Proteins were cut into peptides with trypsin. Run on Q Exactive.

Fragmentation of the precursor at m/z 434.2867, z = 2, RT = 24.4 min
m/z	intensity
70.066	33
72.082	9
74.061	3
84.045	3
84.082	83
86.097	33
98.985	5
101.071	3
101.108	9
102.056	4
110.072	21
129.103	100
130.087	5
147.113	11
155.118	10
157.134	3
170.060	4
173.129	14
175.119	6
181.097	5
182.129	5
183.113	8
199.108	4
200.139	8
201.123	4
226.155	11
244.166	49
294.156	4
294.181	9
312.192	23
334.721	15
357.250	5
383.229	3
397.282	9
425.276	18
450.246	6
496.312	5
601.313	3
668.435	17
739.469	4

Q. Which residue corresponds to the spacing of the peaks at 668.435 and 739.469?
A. Delta = 71.034; match: alanine (A) (residue mass 71.037).

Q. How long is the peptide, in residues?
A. 8 residues long.

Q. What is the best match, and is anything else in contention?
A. KAPTLLPK, probability 98%

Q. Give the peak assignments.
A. 70.066 Imm-P, 74.061 Imm-T, 84.082 Imm-K-17, 86.097 Imm-L/I, 101.108 a_1, 129.103 y_1-18, 130.087 y_1-17, 147.113 y_1, 182.129 b_2-18, 183.113 b_2-17, 200.139 b_2, 226.155 y_2-18, 244.166 y_2, 294.181 internal PTL-18, 312.192 internal PTL, 334.721 y_6^2, 357.250 y_3, 383.229 internal APTL, 425.276 internal PTLL, 668.435 y_6, 739.469 y_7

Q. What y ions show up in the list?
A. y1, y2, y3, y6 and y7.

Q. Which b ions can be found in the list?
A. b2.

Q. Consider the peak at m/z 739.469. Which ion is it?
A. What appears at m/z 739.469 is y_7, namely the last 7 residues (APTLLPK), charge 1+.

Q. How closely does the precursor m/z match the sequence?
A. The calculated m/z comes out at 434.2867, for an error of -0.1 ppm.